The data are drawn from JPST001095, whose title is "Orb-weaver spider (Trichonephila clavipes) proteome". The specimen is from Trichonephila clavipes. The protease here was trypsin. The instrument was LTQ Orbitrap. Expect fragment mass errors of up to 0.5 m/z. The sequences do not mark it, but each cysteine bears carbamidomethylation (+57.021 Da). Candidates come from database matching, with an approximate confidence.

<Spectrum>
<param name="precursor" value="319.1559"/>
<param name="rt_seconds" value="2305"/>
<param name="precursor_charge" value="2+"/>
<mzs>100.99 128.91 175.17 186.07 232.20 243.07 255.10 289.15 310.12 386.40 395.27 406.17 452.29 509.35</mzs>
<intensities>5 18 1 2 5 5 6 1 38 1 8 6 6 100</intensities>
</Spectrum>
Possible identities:
1. GAGGYGR 0.99
Modified residues: none
Error: -1.1 ppm
Share of listed intensity explained: 90%
Neutral mass: 636.297 Da
Stretches of unproven order: G1-A2
Peak labels:
- a2, 100.99
- y1, 175.17
- b3, 186.07
- y2, 232.20
- b4, 243.07
- y5++, 255.10
- precursor-H2O++, 310.12
- y3, 395.27
- b5, 406.17
- y4, 452.29
- y5, 509.35